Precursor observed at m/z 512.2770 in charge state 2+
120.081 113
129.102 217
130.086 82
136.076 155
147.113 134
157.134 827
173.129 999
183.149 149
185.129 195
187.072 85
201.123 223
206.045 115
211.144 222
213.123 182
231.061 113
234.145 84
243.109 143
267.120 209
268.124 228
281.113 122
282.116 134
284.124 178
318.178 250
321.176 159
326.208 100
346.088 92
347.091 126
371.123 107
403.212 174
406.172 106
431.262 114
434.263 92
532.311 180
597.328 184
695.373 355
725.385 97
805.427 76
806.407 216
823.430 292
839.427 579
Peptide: AINQYLSSK
Confidence in the match: secure, 99%
Bond coverage: 7 of 8
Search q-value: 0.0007
Protein match: glutathione transferase (AO090012000378, Q2UCZ9)
Neutral mass: 1022.539 Da
Order taken from the database: A1-I2
Assignments: 129.102 y1-H2O | 130.086 y1-NH3 | 136.076 immonium Y | 147.113 y1 | 157.134 a2 | 185.129 b2 | 234.145 y2 | 321.176 y3 | 406.172 internal NQY | 434.263 y4 | 597.328 y5 | 725.385 y6 | 839.427 y7

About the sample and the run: Species listed for the study: Lathyrus oleraceus and Aspergillus oryzae RIB40. Protease used: trypsin. The instrument used was Orbitrap Exploris 480.